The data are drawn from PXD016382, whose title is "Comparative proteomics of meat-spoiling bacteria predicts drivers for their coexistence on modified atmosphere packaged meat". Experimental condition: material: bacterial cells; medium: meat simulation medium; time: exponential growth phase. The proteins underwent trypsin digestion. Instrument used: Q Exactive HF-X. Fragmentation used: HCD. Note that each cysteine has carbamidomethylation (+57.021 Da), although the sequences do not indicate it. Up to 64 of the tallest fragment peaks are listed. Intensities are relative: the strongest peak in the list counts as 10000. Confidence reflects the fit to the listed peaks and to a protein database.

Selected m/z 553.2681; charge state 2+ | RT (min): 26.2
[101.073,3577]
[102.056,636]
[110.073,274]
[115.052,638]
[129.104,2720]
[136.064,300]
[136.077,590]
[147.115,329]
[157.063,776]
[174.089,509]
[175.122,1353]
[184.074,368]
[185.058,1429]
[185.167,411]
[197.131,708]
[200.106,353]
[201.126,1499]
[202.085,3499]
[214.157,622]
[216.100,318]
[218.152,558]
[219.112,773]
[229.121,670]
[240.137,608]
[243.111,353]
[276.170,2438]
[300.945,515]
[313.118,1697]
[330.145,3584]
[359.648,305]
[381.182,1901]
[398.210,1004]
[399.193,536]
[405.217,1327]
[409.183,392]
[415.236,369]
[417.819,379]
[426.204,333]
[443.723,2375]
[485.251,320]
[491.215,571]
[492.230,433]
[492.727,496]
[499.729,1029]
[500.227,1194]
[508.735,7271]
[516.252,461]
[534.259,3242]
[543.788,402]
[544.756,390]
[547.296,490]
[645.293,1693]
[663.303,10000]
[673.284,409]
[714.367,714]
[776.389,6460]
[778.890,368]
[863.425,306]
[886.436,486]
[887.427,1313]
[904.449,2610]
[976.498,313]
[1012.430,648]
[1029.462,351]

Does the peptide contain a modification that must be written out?
No, there is none to report.

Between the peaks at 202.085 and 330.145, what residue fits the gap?
The observed gap, 128.060, agrees with the residue mass of glutamine (Q), 128.059.

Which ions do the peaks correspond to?
y1 +R = 175.122, y2 +T = 276.170, y3 +E = 405.217, y4 +E = 534.259, y5 +E = 663.303, y6 +I = 776.389, y7 +Q = 904.449, b2 +SN = 202.085, b3 +Q = 330.145, y4-H2O = 516.252, y5-H2O = 645.293, y7-H2O = 886.436, y7-NH3 = 887.427, y7-H2O^2 = 443.723, b2-H2O = 184.074, b2-NH3 = 185.058, b3-NH3 = 313.118, b4-NH3 = 426.204, a2 = 174.089, precursor-NH3^2 = 544.756, NQ internal = 243.111, imm. Q = 101.073, imm. E = 102.056

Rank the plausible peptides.
SNQIEEETR
Confidence: high, 99%

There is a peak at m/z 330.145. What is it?
Ion: b3. m/z: 330.145. Corresponds to the first 3 residues (SNQ), charge 1+.

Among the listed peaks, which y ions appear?
y1, y2, y3, y4, y5, y6 and y7.

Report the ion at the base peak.
Ion: y5. m/z: 663.303. Corresponds to the last 5 residues (EEETR), charge 1+.

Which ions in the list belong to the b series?
b2 and b3.